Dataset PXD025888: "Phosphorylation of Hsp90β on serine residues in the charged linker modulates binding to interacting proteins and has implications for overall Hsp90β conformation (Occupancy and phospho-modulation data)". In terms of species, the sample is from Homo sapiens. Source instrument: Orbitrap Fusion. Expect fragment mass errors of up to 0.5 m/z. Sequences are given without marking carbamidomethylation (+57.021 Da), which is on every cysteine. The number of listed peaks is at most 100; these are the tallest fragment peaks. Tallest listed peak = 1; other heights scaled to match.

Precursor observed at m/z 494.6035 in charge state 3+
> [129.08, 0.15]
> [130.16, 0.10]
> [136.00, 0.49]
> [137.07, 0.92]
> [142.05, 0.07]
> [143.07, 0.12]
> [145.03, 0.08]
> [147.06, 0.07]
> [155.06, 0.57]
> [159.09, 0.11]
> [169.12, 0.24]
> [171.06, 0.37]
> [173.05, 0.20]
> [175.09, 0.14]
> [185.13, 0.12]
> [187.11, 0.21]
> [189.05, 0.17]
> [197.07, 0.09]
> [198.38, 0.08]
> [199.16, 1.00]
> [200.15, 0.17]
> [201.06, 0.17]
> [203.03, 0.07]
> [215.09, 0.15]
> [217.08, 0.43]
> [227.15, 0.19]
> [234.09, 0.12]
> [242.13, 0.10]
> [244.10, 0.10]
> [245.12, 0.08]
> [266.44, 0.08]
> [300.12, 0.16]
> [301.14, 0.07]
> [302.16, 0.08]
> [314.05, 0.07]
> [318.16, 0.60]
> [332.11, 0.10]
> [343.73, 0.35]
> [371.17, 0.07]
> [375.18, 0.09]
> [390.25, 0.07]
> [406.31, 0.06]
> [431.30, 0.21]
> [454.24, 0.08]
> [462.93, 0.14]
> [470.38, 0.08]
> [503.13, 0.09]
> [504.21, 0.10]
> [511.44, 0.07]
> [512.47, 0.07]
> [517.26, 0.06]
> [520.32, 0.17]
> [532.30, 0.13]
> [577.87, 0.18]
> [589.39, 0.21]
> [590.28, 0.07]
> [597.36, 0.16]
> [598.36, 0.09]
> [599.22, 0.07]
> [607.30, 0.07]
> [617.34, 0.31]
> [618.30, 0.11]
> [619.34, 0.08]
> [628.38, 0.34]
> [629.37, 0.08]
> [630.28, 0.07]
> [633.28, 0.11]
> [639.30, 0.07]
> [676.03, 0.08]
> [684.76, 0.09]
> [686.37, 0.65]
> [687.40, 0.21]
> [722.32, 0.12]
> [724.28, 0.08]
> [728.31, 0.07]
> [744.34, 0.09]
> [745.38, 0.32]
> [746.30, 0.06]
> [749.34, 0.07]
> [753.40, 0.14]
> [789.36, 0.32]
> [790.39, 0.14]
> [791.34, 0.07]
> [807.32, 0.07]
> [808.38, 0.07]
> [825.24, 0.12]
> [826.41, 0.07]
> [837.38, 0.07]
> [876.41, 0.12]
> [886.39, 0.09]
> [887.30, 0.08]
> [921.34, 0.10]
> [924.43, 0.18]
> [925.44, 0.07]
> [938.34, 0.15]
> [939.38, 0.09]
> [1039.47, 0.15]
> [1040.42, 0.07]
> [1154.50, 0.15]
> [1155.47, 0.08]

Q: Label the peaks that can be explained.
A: [(155.06, "y1 +K[Label:13C(6)15N(2)]"), (318.16, "y2 +Y"), (431.30, "y3 +L"), (617.34, "y4 +W"), (753.40, "y5 +K[Label:13C(6)15N(2)]"), (924.43, "y7 +GN"), (462.93, "y7++"), (1039.47, "y8 +D"), (520.32, "y8++"), (1154.50, "y9 +D"), (577.87, "y9++"), (628.38, "y10++ +T"), (684.76, "y11++ +L"), (227.15, "b2 +LL"), (137.07, "y1-H2O"), (517.26, "b9-H2O++"), (199.16, "a2"), (300.12, "y2-H2O or a3"), (136.00, "immonium Y"), (159.09, "immonium W"), (618.30, "y4 isotope"), (925.44, "y7 isotope"), (1040.42, "y8 isotope"), (1155.47, "y9 isotope")]

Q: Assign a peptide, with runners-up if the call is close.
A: LLTDDGNK[Label:13C(6)15N(2)]WLYK[Label:13C(6)15N(2)] [99%]

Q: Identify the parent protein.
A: 26S proteasome non-ATPase regulatory subunit 2 (PSMD2, Q13200), residues 390 to 401.